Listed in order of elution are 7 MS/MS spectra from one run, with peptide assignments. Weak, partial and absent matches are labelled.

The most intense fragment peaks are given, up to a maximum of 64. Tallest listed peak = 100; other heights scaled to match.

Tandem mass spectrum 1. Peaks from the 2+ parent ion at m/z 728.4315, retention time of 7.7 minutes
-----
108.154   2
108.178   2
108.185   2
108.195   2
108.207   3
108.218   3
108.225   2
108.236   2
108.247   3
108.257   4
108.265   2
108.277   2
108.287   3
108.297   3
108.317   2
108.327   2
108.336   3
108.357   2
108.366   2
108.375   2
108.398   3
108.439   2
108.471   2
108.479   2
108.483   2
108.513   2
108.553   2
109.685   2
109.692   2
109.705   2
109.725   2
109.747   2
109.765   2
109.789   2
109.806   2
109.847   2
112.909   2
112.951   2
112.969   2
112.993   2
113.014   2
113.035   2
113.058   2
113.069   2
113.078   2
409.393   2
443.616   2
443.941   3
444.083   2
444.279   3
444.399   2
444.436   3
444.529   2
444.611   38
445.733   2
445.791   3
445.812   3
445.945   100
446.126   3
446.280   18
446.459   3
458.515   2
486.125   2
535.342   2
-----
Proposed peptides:
* [iTRAQ4plex]-GPFPQELVRIR 0.60
Labelled peaks: none made

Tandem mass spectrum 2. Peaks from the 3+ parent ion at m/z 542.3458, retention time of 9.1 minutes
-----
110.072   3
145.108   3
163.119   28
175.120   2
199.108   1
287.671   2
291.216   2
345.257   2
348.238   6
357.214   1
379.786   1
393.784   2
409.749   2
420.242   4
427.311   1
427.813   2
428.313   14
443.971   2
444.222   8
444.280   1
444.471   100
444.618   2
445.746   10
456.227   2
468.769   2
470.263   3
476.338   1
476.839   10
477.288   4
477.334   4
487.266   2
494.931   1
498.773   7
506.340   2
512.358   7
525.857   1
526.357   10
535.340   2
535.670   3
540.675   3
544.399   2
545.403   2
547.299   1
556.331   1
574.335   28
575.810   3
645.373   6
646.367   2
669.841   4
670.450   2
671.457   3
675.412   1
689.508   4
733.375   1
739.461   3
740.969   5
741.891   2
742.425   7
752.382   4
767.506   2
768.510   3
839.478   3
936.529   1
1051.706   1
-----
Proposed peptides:
* [iTRAQ4plex]-K[iTRAQ4plex]K[iTRAQ4plex]PPPAPEGK[iTRAQ4plex] 0.99
Calculated mass: 1624.0159 Da
Residues the ladder does not order: K1-K2, P7-E8
Labelled peaks:
y1 291.22
y2 348.24
y4 574.34
y4^2+ 287.67
y5 645.37
y6 742.43
y7 839.48
y7^2+ 420.24
y8 936.53
y8^2+ 468.77
b2 689.51
b2^2+ 345.26
b3^2+ 393.78
b6 1051.71
b6^2+ 526.36
y4-H2O 556.33
whole tag 145.11
y5 iso1 646.37

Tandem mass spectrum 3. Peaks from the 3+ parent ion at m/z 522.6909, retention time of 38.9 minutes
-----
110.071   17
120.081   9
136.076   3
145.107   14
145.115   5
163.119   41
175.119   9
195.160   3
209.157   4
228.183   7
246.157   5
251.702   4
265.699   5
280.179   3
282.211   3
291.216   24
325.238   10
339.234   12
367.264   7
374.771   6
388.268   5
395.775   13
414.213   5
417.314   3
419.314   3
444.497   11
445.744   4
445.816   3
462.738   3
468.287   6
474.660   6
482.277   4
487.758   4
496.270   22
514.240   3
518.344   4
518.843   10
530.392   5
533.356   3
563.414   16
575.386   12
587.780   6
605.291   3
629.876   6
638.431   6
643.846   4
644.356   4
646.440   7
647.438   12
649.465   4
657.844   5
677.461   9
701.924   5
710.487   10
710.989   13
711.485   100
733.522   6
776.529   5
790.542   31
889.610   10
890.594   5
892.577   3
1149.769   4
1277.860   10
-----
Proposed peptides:
* [iTRAQ4plex]-FK[iTRAQ4plex]ILVK[iTRAQ4plex]NK[iTRAQ4plex] 0.55
Labelled peaks:
y1 291.22
y4 776.53
b3 677.46
b3^2+ 339.23
b4 790.54
b4^2+ 395.78
b5 889.61
b7^2+ 638.43
a3 649.47
Imm-F 120.08
whole tag 145.11

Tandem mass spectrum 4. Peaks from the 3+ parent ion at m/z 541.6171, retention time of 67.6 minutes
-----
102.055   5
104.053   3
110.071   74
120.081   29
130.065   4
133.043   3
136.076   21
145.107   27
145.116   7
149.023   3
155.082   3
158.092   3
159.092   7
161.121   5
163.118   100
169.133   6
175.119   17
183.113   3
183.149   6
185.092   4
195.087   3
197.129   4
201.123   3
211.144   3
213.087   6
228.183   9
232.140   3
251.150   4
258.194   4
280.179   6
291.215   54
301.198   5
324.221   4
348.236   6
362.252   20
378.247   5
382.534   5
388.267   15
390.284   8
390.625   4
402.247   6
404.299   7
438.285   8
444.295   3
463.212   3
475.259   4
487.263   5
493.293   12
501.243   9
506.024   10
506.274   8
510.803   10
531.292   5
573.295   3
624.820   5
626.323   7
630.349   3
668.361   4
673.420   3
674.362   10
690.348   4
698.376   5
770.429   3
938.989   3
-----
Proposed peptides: not identified

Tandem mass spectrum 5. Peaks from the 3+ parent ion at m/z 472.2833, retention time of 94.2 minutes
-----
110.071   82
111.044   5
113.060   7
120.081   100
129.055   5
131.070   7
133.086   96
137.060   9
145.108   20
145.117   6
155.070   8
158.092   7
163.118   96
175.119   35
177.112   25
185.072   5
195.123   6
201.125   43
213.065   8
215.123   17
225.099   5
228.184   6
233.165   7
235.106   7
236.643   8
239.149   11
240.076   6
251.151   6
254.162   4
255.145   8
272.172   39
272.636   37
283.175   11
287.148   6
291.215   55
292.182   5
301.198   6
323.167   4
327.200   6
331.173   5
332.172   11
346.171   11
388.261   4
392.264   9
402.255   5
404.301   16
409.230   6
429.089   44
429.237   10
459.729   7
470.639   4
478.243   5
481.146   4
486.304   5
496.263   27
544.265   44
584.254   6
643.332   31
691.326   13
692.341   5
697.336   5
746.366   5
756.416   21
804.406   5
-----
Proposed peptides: unknown

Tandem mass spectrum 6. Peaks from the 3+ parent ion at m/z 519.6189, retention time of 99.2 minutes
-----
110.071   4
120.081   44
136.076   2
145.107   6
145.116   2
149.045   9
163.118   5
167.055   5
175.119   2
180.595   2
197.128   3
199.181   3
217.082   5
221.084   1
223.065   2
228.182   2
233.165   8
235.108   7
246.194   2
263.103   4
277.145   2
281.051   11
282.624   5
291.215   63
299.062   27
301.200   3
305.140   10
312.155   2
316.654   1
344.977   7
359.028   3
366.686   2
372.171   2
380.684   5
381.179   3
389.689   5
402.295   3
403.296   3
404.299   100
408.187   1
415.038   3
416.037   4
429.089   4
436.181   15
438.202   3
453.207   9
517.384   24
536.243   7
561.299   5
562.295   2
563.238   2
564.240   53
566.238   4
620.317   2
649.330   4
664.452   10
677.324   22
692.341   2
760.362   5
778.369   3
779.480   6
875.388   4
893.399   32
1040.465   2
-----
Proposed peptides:
* [iTRAQ4plex]-C[Carbamidomethyl]MQLTDFILK[iTRAQ4plex] 0.99
Calculated mass: 1555.8346 Da
Residues the ladder does not order: none
Labelled peaks:
y1 291.22
y2 404.30
y3 517.38
y4 664.45
y5 779.48
b1 305.14
b2 436.18
b3 564.24
b4 677.32
b5 778.37
b6 893.40
b7 1040.47
b5-H2O 760.36
b6-H2O 875.39
a1 277.15
a2 408.19
a3 536.24
a4 649.33
internal TD 217.08
internal DF-CO 235.11
internal DF 263.10
Imm-F 120.08
whole tag 145.11

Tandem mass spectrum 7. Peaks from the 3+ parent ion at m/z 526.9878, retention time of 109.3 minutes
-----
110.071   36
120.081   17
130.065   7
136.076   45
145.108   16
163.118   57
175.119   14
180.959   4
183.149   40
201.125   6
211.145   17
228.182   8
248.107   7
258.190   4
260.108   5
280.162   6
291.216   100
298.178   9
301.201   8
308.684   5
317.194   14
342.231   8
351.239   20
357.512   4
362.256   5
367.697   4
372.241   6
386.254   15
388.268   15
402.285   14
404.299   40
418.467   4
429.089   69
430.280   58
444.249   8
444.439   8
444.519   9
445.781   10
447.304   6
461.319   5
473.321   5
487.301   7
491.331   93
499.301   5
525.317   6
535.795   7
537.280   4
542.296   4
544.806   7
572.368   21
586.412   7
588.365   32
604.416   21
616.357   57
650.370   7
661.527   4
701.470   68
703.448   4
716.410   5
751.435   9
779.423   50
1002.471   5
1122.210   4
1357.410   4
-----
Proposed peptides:
* [iTRAQ4plex]-ATLWYVPLSLK[iTRAQ4plex] 0.99
Calculated mass: 1577.9425 Da
Residues the ladder does not order: A1-T2
Labelled peaks:
y1 291.22
y2 404.30
y3 491.33
y4 604.42
y5 701.47
y5^2+ 351.24
b2 317.19
b3 430.28
b4 616.36
b5 779.42
y3-H2O 473.32
y4-H2O 586.41
y5-H2O^2+ 342.23
a3 402.29
a4 588.37
a5 751.44
internal PL-CO 183.15
internal LS 201.13
internal PL 211.15
internal PLS-H2O 280.16
internal PLS 298.18
Imm-Y 136.08
whole tag 145.11

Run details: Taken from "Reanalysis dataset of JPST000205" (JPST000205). Species: Homo sapiens. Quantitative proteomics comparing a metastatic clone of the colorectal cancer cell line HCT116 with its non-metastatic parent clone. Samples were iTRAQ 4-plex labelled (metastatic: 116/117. Sample details: strain: HCT116; material: cells; health: colorectal cancer; itraq mix: metastatic clone (116, 117) vs non-metastatic parent clone (114, 115). Enzymatic digestion was performed using trypsin. Instrument for these spectra: LTQ Orbitrap Velos.